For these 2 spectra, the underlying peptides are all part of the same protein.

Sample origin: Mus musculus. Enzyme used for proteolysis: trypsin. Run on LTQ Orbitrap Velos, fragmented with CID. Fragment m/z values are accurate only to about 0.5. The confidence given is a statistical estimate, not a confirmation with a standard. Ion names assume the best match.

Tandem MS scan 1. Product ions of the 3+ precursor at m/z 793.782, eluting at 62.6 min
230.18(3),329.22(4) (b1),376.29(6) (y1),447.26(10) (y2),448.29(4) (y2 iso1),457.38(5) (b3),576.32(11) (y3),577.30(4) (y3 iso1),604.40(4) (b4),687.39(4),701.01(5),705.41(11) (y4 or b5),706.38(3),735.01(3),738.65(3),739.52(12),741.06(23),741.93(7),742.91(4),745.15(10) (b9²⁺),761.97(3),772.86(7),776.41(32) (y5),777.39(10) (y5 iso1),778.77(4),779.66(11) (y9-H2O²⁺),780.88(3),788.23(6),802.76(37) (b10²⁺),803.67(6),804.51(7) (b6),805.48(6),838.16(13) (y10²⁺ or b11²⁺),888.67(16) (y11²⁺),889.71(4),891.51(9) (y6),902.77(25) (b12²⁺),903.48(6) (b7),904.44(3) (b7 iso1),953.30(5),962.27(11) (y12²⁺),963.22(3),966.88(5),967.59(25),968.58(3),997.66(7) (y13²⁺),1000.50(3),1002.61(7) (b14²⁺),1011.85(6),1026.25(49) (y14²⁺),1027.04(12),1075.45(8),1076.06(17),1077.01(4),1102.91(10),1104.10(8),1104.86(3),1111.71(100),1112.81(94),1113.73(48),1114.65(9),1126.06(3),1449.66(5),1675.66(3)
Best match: [TMT6plex]-VGAFTVVC[Nethylmaleimide]K[TMT6plex]DAEEAK[TMT6plex] - confident

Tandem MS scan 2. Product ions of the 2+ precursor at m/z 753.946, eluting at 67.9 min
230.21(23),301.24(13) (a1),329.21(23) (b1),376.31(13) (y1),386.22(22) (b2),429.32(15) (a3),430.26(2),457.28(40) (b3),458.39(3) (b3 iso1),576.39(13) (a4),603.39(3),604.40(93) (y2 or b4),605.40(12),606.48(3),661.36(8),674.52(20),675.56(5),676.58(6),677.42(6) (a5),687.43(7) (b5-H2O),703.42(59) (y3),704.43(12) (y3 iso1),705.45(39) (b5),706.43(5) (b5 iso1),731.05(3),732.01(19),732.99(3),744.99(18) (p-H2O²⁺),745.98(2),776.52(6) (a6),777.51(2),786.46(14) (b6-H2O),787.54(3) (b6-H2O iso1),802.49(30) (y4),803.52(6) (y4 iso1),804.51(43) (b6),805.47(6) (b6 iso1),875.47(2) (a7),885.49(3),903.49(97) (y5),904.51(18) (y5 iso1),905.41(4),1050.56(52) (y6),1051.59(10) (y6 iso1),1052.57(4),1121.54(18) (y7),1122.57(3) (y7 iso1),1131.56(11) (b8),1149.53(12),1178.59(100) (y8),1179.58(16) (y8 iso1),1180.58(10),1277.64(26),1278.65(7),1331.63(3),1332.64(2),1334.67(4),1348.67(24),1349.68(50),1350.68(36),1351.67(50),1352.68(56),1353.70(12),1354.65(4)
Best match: [TMT6plex]-VGAFTVVC[Nethylmaleimide]K[TMT6plex] - confident

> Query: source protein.
Aspartate aminotransferase, mitochondrial (Got2, P05202).

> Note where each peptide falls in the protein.
VGAFTVVCK (288-296), VGAFTVVCKDAEEAK (288-302).

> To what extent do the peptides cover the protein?
Residue count: 15 covered of 430 total (3%).